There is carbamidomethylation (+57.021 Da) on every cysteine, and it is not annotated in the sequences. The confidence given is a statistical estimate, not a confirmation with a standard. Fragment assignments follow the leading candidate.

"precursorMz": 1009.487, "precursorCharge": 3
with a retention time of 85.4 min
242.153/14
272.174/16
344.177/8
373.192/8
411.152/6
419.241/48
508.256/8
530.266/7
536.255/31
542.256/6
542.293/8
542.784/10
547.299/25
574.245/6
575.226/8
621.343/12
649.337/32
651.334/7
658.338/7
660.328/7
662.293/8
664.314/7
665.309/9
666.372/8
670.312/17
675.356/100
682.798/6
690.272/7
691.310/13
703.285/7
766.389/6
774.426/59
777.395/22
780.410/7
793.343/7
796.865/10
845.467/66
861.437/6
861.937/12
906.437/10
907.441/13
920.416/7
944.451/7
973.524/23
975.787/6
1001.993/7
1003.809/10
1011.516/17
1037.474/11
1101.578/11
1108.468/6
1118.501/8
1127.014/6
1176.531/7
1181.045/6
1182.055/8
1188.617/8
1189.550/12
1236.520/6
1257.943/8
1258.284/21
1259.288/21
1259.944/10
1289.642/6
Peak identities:
675.356 y(5)+
845.467 y(7)+
774.426 y(6)+
419.241 y(3)+
649.337 b(5)+
536.255 b(4)+
547.299 y(4)+
973.524 y(8)+
777.395 b(6)+
272.174 y(2)+
242.153 b(2)+
1189.550 y(20)++
621.343 a(5)+
1037.474 b(8)+
1101.578 y(9)+
906.437 b(7)+
542.784 y(9)-NH3++
1003.809 parent-NH3+++
1188.617 y(10)+
508.256 a(4)+
373.192 b(3)+
530.266 y(4)-NH3+
658.338 y(5)-NH3+
1181.045 y(20)-NH3++
1289.642 y(11)+
Likeliest peptide: LQMYIQEMNNTIEETSQQAVQQFPR
Confidence: 0.99
Modifications: none | Matched intensity: 62% | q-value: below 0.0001 | Precursor neutral mass: 3025.439 Da | Order taken from the database: L1-Q2, N9-E14, P24-R25

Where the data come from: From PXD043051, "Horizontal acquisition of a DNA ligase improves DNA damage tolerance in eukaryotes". Species of origin: Adineta vaga. Sample details: material: whole animal soluble protein extract. Digestion of the proteins employed trypsin. The instrument in this experiment was timsTOF Pro.